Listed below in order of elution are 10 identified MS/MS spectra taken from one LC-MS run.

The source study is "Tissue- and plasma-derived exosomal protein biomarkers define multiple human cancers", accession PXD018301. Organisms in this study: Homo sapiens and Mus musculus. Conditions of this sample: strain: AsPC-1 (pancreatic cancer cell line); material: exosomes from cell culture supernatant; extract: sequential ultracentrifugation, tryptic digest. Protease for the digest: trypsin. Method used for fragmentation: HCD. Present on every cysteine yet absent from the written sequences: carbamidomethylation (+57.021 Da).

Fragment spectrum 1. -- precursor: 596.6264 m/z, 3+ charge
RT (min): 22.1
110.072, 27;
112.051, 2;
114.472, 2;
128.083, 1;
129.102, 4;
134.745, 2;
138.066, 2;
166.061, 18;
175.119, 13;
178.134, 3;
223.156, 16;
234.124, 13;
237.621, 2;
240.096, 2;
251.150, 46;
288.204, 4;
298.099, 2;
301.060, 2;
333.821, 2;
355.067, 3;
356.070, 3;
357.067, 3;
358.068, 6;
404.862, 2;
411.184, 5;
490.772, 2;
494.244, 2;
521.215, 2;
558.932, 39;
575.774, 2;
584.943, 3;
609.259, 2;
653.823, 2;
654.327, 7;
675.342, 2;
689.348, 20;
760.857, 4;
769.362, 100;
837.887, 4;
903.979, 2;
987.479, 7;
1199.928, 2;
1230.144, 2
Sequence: LHCAYRPQSSGQVER (0.99)
Mods: only the fixed ones
Calculated monoisotopic mass: 1786.8533 Da
Backbone bonds with an ion: 7 of 14
Observed mass: 1786.857 Da
Peaks accounted for: {"y1": 175.12, "y6": 675.34, "y9": 987.48, "y9^2": 494.24, "y11^2": 653.82, "y12^2": 689.35, "y13^2": 769.36, "y14^2": 837.89, "y14^3": 558.93, "b2": 251.15, "b3": 411.18, "y13-NH3^2": 760.86, "a2": 223.16, "internal HC": 298.10, "Imm-H": 110.07}

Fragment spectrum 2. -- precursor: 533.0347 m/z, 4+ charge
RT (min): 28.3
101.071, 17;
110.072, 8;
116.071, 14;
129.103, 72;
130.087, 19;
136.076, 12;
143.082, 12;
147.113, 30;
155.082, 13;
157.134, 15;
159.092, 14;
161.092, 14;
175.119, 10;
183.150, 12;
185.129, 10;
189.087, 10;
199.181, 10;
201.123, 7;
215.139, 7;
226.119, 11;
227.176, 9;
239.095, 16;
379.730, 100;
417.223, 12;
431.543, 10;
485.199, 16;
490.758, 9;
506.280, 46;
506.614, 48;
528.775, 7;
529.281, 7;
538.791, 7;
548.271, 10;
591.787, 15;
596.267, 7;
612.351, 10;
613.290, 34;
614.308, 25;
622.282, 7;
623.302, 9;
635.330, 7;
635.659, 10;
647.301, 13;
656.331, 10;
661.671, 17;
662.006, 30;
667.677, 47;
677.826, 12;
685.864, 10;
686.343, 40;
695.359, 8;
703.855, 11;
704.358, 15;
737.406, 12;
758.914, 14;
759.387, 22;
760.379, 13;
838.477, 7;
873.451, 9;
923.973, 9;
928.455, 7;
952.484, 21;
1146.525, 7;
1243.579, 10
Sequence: KPGTNDYRPVQDLREVNK (0.90)
Mods: none
Calculated monoisotopic mass: 2128.1025 Da
Backbone bonds with an ion: 7 of 17
Observed mass: 2128.110 Da
Peaks accounted for: {"y1": 147.11, "y6^2": 379.73, "y12^2": 758.91, "y12^3": 506.28, "y14^2": 873.45, "y15^2": 923.97, "y16^2": 952.48, "y16^3": 635.33, "y17^3": 667.68, "b6": 613.29, "b12^2": 686.34, "b17^3": 661.67, "y1-H2O": 129.10, "y1-NH3": 130.09, "b6-NH3": 596.27, "b12-NH3^2": 677.83, "p-NH3^4": 528.78, "internal YRP": 417.22, "internal PGTND": 485.20, "Imm-Q": 101.07, "Imm-Y": 136.08, "y12^3+i": 506.61, "y16^3+i": 635.66, "b17^3+i": 662.01}

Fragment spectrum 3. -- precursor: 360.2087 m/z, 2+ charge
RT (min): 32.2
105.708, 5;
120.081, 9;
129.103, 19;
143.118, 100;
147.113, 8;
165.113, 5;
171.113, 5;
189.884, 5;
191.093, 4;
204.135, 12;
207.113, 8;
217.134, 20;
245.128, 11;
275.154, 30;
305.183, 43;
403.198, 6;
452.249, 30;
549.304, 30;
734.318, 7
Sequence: GIPFTGK (0.99)
Mods: none
Calculated monoisotopic mass: 718.4014 Da
Backbone bonds with an ion: 5 of 6
Taxon: Bos taurus
Observed mass: 718.403 Da
Peaks accounted for: {"y1": 147.11, "y2": 204.14, "y3": 305.18, "y4": 452.25, "y5": 549.30, "y5^2": 275.15, "b2": 171.11, "y1-H2O": 129.10, "a2": 143.12, "internal PF-CO": 217.13, "internal PF": 245.13, "internal PFTG": 403.20, "Imm-F": 120.08}

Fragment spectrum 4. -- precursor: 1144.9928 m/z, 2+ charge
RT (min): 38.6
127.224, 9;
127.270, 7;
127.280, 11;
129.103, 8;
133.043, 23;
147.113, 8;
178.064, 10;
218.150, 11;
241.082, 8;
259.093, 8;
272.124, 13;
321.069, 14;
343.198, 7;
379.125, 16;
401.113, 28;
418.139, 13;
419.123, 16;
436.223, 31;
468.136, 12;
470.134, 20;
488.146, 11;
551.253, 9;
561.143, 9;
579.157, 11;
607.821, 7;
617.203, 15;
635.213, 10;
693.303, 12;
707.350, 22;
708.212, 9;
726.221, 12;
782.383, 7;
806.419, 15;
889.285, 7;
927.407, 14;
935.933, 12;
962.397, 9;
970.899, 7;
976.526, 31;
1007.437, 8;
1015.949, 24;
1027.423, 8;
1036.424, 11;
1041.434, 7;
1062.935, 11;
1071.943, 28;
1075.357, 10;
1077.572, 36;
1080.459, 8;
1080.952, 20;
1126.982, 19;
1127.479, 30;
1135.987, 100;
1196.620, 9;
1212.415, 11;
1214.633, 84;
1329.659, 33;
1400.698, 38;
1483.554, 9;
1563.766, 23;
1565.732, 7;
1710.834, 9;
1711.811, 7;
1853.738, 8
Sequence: EECCFYADHTGLVRDSMAK (0.99)
Mods: only the fixed ones
Calculated monoisotopic mass: 2287.9660 Da
Backbone bonds with an ion: 17 of 18
Observed mass: 2287.971 Da
Peaks accounted for: {"y1": 147.11, "y2": 218.15, "y4": 436.22, "y5": 551.25, "y6": 707.35, "y7": 806.42, "y9": 976.53, "y10": 1077.57, "y11": 1214.63, "y11^2": 607.82, "y12": 1329.66, "y13": 1400.70, "y14": 1563.77, "y14^2": 782.38, "y15": 1710.83, "y16^2": 935.93, "y17^2": 1015.95, "y18^2": 1080.46, "b2": 259.09, "b3": 419.12, "b4": 579.16, "b5": 726.22, "b6": 889.29, "b8": 1075.36, "b9": 1212.42, "b12": 1483.55, "b16^2": 970.90, "b17^2": 1036.42, "b18^2": 1071.94, "y1-H2O": 129.10, "y11-H2O": 1196.62, "y17-NH3^2": 1007.44, "b2-H2O": 241.08, "b3-H2O": 401.11, "b4-H2O": 561.14, "b5-H2O": 708.21, "b16-NH3^2": 962.40, "b17-H2O^2": 1027.42, "b18-H2O^2": 1062.94, "p-H2O^2": 1135.99, "internal CC": 321.07, "internal CCF": 468.14, "Imm-C(cam)": 133.04}

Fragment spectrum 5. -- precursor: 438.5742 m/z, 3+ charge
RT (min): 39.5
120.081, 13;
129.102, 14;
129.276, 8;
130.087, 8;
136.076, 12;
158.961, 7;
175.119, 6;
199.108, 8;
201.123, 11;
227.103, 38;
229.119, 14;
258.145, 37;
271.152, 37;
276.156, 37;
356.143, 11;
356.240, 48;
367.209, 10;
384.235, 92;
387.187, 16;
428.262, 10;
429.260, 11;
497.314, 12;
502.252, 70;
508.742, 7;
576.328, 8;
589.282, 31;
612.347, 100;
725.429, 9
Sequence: RNLLDLSPEEK (0.99)
Mods: none
Calculated monoisotopic mass: 1312.6987 Da
Backbone bonds with an ion: 7 of 10
Taxon: Mus musculus
Observed mass: 1312.701 Da
Peaks accounted for: {"y2": 276.16, "y4": 502.25, "y5": 589.28, "b2": 271.15, "b3": 384.24, "b4": 497.31, "b5": 612.35, "b6": 725.43, "y1-H2O": 129.10, "y1-NH3": 130.09, "y2-H2O": 258.15, "y3-H2O": 387.19, "b3-NH3": 367.21, "a3": 356.24, "internal PE-CO": 199.11, "internal LS": 201.12, "internal PE": 227.10, "internal LD": 229.12, "internal PEE": 356.14}

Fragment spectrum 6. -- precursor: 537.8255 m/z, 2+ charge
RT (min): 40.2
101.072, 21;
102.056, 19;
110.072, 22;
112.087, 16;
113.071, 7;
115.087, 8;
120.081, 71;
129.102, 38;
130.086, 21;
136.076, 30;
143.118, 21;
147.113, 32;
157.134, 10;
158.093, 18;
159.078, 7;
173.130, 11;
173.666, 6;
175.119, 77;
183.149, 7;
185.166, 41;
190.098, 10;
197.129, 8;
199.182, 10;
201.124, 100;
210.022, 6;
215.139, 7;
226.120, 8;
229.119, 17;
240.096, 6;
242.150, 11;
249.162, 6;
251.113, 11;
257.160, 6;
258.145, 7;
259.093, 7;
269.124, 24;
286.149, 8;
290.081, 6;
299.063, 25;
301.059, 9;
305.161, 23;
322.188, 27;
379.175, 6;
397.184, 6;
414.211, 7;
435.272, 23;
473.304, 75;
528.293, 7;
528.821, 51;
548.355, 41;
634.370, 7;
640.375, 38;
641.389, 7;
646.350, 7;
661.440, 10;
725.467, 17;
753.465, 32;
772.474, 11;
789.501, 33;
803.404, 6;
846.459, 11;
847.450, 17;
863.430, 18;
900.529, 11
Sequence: ERQILIFR (0.99)
Mods: none
Calculated monoisotopic mass: 1073.6346 Da
Backbone bonds with an ion: 7 of 7
Taxon: Mus musculus
Observed mass: 1073.636 Da
Peaks accounted for: {"y1": 175.12, "y2": 322.19, "y3": 435.27, "y4": 548.36, "y5": 661.44, "y6": 789.50, "y7^2": 473.30, "b2": 286.15, "b3": 414.21, "b5": 640.38, "b6": 753.47, "b7": 900.53, "y1-NH3": 158.09, "y2-NH3": 305.16, "y6-NH3": 772.47, "b2-NH3": 269.12, "b3-NH3": 397.18, "a1": 102.06, "a6": 725.47, "p-H2O^2": 528.82, "internal QI": 242.15, "Imm-Q": 101.07, "Imm-R-NH3": 112.09, "Imm-F": 120.08}

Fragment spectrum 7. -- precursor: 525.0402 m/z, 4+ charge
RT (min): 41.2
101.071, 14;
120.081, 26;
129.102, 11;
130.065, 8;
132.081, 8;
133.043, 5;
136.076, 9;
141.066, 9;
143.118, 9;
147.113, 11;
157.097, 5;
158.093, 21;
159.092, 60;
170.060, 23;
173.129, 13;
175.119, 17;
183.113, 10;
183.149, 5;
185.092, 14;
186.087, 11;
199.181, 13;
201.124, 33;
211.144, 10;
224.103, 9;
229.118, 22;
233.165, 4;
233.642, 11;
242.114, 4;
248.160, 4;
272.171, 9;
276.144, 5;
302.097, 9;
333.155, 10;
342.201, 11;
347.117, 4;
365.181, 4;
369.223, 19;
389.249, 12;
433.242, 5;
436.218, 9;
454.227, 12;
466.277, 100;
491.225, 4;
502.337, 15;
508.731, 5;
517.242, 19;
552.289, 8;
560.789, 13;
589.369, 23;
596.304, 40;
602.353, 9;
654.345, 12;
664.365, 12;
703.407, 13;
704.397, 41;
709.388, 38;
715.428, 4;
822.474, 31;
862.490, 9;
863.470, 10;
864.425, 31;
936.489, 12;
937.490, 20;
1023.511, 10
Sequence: LSPSPTAPILPSGPSTQPPPR (0.90)
Mods: none
Calculated monoisotopic mass: 2096.1266 Da
Backbone bonds with an ion: 9 of 20
Observed mass: 2096.132 Da
Peaks accounted for: {"y1": 175.12, "y2": 272.17, "y3": 369.22, "y4": 466.28, "y4^2": 233.64, "y9": 936.49, "y10": 1023.51, "y11^2": 560.79, "b2": 201.12, "b7": 654.35, "y1-NH3": 158.09, "b2-H2O": 183.11, "a2": 173.13, "internal PSG-H2O": 224.10, "internal PSG": 242.11, "internal PSPTA": 454.23, "Imm-Q": 101.07}

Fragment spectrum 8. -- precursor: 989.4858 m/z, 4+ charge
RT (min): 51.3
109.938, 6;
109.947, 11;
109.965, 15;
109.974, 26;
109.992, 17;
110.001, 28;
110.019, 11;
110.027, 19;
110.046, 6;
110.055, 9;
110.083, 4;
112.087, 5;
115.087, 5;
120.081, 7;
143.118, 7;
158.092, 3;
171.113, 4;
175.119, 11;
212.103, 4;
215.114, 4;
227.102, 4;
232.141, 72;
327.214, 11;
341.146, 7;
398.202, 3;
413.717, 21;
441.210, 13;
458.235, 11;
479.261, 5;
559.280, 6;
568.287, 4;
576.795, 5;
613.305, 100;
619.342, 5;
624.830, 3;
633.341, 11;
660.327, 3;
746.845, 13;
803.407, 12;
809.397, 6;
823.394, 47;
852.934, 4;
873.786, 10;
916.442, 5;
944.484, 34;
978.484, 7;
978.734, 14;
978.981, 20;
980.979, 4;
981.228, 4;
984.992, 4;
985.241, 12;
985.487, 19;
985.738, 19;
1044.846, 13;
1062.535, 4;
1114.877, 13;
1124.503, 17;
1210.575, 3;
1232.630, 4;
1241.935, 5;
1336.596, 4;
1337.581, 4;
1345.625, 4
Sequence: AVRGNDGRPTQLPNEVNSAFPLERPDWDYTTPEGR (0.99)
Mods: none
Calculated monoisotopic mass: 3953.9045 Da
Backbone bonds with an ion: 18 of 34
Observed mass: 3953.914 Da
Peaks accounted for: {"y1": 175.12, "y2": 232.14, "y4": 458.24, "y5": 559.28, "y6": 660.33, "y7": 823.39, "y9": 1124.50, "y11": 1336.60, "y12^2": 746.85, "y15^2": 916.44, "y23^2": 1345.63, "y29^3": 1114.88, "b2": 171.11, "b3": 327.21, "b6": 613.31, "b8^2": 413.72, "b11^2": 576.80, "b12^2": 633.34, "b15^2": 803.41, "b16^2": 852.93, "b20^2": 1062.54, "b24^3": 873.79, "b26^3": 944.48, "b28^3": 1044.85, "b33^3": 1241.94, "y1-NH3": 158.09, "y2-NH3": 215.11, "y4-NH3": 441.21, "b8-NH3": 809.40, "b11-NH3^2": 568.29, "b12-NH3^2": 624.83, "a2": 143.12, "p-H2O^4": 984.99, "internal PN": 212.10, "internal PE": 227.10, "internal PNE": 341.15, "Imm-R-NH3": 112.09, "Imm-F": 120.08, "p-H2O^4+i": 985.24, "p-H2O^4+2i": 985.49, "p-H2O^4+3i": 985.74}

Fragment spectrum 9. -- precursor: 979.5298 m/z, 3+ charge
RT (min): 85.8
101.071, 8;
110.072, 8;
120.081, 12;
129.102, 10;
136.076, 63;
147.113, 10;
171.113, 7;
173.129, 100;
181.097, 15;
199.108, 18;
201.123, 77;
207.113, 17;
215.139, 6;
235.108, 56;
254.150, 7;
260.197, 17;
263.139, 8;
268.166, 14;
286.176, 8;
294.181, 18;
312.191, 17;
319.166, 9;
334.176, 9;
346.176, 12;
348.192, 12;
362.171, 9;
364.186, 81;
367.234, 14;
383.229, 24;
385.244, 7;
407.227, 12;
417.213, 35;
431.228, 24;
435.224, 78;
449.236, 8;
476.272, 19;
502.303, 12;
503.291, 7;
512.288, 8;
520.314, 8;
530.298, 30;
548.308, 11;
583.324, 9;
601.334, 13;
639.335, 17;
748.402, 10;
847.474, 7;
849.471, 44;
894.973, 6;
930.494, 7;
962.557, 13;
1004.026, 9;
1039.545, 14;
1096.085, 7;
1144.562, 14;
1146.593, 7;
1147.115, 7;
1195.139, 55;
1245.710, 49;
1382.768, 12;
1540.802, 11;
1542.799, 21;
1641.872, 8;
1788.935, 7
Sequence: TVYALPTIAFAFVCHPSVLPIYSELK (0.99)
Mods: only the fixed ones
Calculated monoisotopic mass: 2935.5558 Da
Backbone bonds with an ion: 18 of 25
Observed mass: 2935.568 Da
Peaks accounted for: {"y1": 147.11, "y2": 260.20, "y4": 476.27, "y5": 639.34, "y7": 849.47, "y8": 962.56, "y11": 1245.71, "y12": 1382.77, "y13": 1542.80, "y14": 1641.87, "y16^2": 930.49, "y17^2": 1004.03, "y18^2": 1039.55, "y19^2": 1096.09, "y21^2": 1195.14, "b2": 201.12, "b3": 364.19, "b4": 435.22, "b5": 548.31, "y1-H2O": 129.10, "b3-H2O": 346.18, "b4-H2O": 417.21, "b5-H2O": 530.30, "a2": 173.13, "a4": 407.23, "a5": 520.31, "internal PT-CO": 171.11, "internal PT-H2O": 181.10, "internal PT": 199.11, "internal YA-CO": 207.11, "internal TI": 215.14, "internal YA": 235.11, "internal VY": 263.14, "internal TIA-H2O": 268.17, "internal TIA": 286.18, "internal LPT-H2O": 294.18, "internal LPT": 312.19, "internal VYA": 334.18, "internal YAL": 348.19, "internal ALPT": 383.23, "internal PTIAFA": 601.33, "Imm-H": 110.07, "Imm-F": 120.08, "Imm-Y": 136.08}

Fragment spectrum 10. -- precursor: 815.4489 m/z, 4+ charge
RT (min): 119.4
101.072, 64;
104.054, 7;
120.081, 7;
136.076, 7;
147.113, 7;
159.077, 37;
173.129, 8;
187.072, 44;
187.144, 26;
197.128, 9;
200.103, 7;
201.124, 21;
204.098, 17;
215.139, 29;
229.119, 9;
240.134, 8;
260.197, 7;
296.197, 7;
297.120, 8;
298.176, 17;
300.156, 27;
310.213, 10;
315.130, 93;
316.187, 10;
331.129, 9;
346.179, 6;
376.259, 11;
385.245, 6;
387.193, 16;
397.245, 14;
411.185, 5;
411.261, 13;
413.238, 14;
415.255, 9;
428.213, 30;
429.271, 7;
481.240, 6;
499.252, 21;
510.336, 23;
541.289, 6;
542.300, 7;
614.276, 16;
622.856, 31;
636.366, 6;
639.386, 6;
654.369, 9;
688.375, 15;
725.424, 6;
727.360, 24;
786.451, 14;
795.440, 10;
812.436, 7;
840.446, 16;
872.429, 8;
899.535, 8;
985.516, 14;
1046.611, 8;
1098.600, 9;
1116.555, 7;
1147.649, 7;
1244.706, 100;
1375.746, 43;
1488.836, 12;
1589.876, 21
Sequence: DAQIADILSTAGTVVTITIMPTFIFEHIIK (0.99)
Mods: none
Calculated monoisotopic mass: 3257.7621 Da
Backbone bonds with an ion: 20 of 29
Taxon: Mus musculus
Observed mass: 3257.766 Da
Peaks accounted for: {"y1": 147.11, "y2": 260.20, "y3^2": 187.14, "y4": 510.34, "y5": 639.39, "y6": 786.45, "y7": 899.54, "y8": 1046.61, "y9": 1147.65, "y10": 1244.71, "y10^2": 622.86, "y11": 1375.75, "y11^2": 688.38, "y12": 1488.84, "y13": 1589.88, "y13^2": 795.44, "b2": 187.07, "b3": 315.13, "b4": 428.21, "b5": 499.25, "b6": 614.28, "b7": 727.36, "b8": 840.45, "b3-H2O": 297.12, "b4-NH3": 411.19, "b5-H2O": 481.24, "a2": 159.08, "internal LS-CO": 173.13, "internal TI-H2O": 197.13, "internal AQ": 200.10, "internal LS": 201.12, "internal TI": 215.14, "internal DI": 229.12, "internal TIT-H2O": 298.18, "internal IAD": 300.16, "internal TIT": 316.19, "internal TIM": 346.18, "internal IADI": 413.24, "internal ILST": 415.26, "internal TITI": 429.27, "Imm-Q": 101.07, "Imm-M": 104.05, "Imm-F": 120.08}